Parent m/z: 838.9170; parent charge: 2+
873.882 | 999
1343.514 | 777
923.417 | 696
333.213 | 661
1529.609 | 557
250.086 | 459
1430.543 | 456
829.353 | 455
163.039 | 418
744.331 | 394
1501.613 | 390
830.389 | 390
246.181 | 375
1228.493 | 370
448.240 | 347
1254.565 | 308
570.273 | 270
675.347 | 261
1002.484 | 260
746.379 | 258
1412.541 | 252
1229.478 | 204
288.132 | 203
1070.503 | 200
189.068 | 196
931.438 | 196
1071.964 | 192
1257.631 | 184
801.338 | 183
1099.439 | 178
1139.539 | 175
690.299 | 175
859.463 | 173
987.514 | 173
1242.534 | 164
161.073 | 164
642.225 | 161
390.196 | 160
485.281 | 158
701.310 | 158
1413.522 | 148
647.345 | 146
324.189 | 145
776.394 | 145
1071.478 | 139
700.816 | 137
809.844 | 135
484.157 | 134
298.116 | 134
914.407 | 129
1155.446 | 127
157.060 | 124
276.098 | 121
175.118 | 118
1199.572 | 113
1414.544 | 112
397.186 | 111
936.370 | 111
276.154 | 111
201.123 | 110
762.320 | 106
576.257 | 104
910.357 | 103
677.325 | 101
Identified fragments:
mz,ion
276.154,y_2 +EK
390.196,y_3 +N
576.257,y_5 +GE
690.299,y_6 +N
931.438,y_8 +LQ
1002.484,y_9 +A
1139.539,y_10 +H
570.273,y_10++
1254.565,y_11 +D
677.325,y_12++ +V
324.189,b_3 +[Gln->pyro-Glu]-QVL
675.347,b_6 +VDH
746.379,b_7 +A
859.463,b_8 +L
987.514,b_9 +Q
801.338,y_7-NH3
914.407,y_8-NH3
647.345,a_6
830.389,p-NH3++
Candidates, best first: {"[Gln->pyro-Glu]-QVLVDHALQNGENEK": 0.99}
Modifications: cyclisation to pyroglutamate on the N-terminus | Molecular formula: C71H113N21O26 | Calculated mass: 1675.8166 Da | Matched intensity: 24% | Cleavages seen: 10 of 14 | From protein: Phenylalanine ammonia-lyase (PALA, P35513) | Position in protein: 591-605 | Observed mass: 1675.819 Da | Order taken from the database: Q1-L3, G11-E12, E14-K15

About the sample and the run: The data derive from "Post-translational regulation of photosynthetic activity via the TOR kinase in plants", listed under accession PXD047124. Species sampled: Nicotiana benthamiana. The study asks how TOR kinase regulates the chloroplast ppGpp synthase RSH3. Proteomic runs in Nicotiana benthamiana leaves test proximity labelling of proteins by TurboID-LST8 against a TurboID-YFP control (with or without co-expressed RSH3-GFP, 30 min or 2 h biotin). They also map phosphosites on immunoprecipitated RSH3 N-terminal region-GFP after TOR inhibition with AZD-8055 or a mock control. Sample details: material: leaf; treatment: AZD-8055 (TOR inhibitor); dose: 10 µM. Digestion protease: trypsin. The instrument in this experiment was Q Exactive; ions were fragmented by HCD.